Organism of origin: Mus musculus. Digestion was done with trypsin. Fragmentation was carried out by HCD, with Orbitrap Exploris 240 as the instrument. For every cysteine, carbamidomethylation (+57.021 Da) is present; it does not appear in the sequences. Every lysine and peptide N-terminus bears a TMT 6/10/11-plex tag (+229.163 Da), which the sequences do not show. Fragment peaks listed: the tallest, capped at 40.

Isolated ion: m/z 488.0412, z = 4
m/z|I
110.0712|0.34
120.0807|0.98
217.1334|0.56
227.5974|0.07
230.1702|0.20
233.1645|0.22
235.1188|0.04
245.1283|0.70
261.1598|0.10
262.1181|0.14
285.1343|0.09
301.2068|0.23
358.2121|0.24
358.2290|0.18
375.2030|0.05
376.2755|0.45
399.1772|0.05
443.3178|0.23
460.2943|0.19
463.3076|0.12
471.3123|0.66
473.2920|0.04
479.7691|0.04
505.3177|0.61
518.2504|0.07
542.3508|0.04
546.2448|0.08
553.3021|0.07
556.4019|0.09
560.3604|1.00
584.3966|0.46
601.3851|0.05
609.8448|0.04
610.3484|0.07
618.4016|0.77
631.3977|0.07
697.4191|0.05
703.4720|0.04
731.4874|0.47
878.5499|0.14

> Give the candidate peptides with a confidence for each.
{"AGLLFIFNFHPSK": 0.99}

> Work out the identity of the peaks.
[(110.0712, "immonium H"), (120.0807, "immonium F"), (230.1702, "intact tag"), (233.1645, "int(LF-28)"), (235.1188, "int(HP)"), (261.1598, "int(LF)"), (262.1181, "int(FN)"), (285.1343, "int(FH)"), (301.2068, "b1"), (358.2290, "b2"), (375.2030, "int(IFN)"), (376.2755, "y1"), (399.1772, "int(NFH)"), (443.3178, "a3"), (463.3076, "y2"), (471.3123, "b3"), (479.7691, "y6(2+)"), (542.3508, "y3-18"), (546.2448, "int(FNFH)"), (553.3021, "y7(2+)"), (556.4019, "a4"), (560.3604, "y3"), (584.3966, "b4"), (609.8448, "y8(2+)"), (697.4191, "y4")]

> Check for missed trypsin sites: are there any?
Count: 0.

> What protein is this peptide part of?
1,4-alpha-glucan-branching enzyme (Gbe1, Q9D6Y9), residues 619 to 631 (not unique: other genes encoding it, 1).